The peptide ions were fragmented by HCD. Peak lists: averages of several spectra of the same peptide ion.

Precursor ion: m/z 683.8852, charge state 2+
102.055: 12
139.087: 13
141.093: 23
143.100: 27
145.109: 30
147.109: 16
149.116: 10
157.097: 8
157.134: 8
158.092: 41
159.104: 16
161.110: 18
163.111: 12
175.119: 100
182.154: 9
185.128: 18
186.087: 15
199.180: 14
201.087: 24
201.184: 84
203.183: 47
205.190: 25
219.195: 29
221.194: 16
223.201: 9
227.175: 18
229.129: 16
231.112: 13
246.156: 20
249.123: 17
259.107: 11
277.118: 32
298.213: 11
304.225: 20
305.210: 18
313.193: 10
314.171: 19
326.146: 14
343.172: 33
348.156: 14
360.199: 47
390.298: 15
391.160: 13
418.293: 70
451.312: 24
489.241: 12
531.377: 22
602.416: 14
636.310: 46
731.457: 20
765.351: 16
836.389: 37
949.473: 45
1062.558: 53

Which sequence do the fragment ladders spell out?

From precursor m/z 683.8852 and charge 2+, the neutral mass comes to 1365.756 Da.

The y-ion series, read from the C-terminus, with a start of 19.018 (water plus a proton):
y1 175.119: +156.101 = R
y2 246.156: +71.037 = A
y3 360.199: +114.043 = N
y4 489.241: +129.042 = E
y5 636.310: +147.069 = F
y6 765.351: +129.041 = E
y7 836.389: +71.038 = A
y8 949.473: +113.084 = L/I
The gap from the last y ion to the whole peptide (MH+) is 417.29, which corresponds to L/I with the terminal +304.21

b ions in order from the N-terminus, measured from a proton (1.007):
b1 418.293: +417.286 = L/I with the terminal +304.21
b2 531.377: +113.084 = L/I
b3 602.416: +71.039 = A
b4 731.457: +129.041 = E

Match = [iTRAQ8plex]-LLAEFENAR, mass (calc.) = 1365.756 Da. Caveat: nothing in these steps tells L from I.

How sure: very high
Assignments:
m/z 175.12: y(1)
m/z 246.16: y(2)
m/z 360.20: y(3)
m/z 489.24: y(4)
m/z 636.31: y(5)
m/z 765.35: y(6)
m/z 836.39: y(7)
m/z 949.47: y(8)
m/z 418.29: b(1)
m/z 531.38: b(2)
m/z 602.42: b(3)
m/z 731.46: b(4)
m/z 158.09: y(1)-NH3
m/z 229.13: y(2)-NH3
m/z 343.17: y(3)-NH3
m/z 390.30: a(1)
m/z 157.13: LA-CO internal
m/z 185.13: LA internal
m/z 186.09: NA internal
m/z 201.09: AE internal
m/z 249.12: EF-CO internal
m/z 259.11: EF-H2O internal
m/z 277.12: EF internal
m/z 314.17: LAE internal
m/z 348.16: AEF internal
m/z 391.16: FEN internal
m/z 102.06: imm. E
m/z 305.21: cleaved tag